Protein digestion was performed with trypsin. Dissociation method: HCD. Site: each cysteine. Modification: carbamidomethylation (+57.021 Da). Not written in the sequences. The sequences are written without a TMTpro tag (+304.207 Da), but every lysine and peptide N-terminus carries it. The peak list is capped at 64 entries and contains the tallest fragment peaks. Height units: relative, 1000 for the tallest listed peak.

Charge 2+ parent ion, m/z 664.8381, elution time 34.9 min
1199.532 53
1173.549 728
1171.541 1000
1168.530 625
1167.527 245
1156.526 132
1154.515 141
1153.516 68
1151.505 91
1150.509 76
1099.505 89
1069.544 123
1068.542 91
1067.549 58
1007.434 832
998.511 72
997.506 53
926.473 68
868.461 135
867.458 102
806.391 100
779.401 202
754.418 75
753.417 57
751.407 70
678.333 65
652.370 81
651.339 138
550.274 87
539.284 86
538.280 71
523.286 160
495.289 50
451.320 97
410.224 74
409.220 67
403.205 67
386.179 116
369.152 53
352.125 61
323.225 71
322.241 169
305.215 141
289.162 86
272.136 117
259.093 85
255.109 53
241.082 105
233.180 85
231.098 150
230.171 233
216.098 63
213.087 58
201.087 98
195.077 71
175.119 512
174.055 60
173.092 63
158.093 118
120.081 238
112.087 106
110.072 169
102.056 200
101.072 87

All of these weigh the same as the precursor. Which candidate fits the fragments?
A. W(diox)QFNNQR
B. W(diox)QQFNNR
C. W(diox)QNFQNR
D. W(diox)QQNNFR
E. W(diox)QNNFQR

B
Matched b and y ions by option: 5 for A, 10 for B, 6 for C, 7 for D and 5 for E.

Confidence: fairly confident, 90%
Ions assigned: y1 (175.119), y2 (289.162), y3 (403.205), y4 (550.274), y5 (678.333), y6 (806.391), b1 (523.286), b2 (651.339), b3 (779.401), b4 (926.473), y1-NH3 (158.093), y2-NH3 (272.136), y3-NH3 (386.179), a1 (495.289), a3 (751.407), immonium Q (101.072), immonium R-NH3 (112.087), immonium F (120.081), whole tag (305.215)